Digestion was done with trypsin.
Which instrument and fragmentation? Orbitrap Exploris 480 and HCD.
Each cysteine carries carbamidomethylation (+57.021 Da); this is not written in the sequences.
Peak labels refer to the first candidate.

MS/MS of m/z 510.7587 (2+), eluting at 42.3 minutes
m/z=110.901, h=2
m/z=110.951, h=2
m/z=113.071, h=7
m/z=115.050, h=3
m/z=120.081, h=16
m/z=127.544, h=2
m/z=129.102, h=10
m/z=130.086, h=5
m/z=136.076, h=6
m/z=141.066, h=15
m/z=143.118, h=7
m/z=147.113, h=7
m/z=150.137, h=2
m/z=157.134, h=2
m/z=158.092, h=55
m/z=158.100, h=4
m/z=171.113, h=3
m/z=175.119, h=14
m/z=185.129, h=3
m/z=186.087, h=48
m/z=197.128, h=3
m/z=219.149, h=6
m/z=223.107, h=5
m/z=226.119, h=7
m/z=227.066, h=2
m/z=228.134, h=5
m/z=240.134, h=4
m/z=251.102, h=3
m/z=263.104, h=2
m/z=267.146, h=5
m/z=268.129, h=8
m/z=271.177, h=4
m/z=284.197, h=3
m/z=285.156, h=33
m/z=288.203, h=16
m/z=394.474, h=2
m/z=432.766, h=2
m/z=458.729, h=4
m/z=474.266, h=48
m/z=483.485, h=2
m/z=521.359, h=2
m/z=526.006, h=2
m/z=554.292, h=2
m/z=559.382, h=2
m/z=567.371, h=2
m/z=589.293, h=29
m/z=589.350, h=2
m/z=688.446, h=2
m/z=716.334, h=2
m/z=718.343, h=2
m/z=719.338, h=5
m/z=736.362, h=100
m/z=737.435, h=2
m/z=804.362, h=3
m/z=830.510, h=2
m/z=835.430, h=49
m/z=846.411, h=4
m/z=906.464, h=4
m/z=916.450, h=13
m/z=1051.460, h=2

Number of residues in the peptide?
A total of 9 residues.

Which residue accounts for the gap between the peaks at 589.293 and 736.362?
Difference 147.069, in line with phenylalanine (F) (residue mass 147.068).

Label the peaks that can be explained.
120.08 imm F; 143.12 internal-AV-CO; 158.09 a2+; 171.11 internal-AV; 175.12 y1+; 186.09 b2+; 263.10 internal-FD; 267.15 b3-H2O+; 268.13 b3-NH3+; 271.18 y2-NH3+; 285.16 b3+; 288.20 y2+; 474.27 y4+; 589.29 y5+; 719.34 y6-NH3+; 736.36 y6+; 835.43 y7+; 906.46 y8+

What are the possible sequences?
NAVFDGELR
Confidence in the match: 99%
Not ruled out: none found

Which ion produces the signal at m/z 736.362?
m/z 736.362 corresponds to y6+, i.e. the last 6 residues (FDGELR), charge 1+.

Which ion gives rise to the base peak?
mz=736.362; ion=y6+; description=the last 6 residues (FDGELR), charge 1+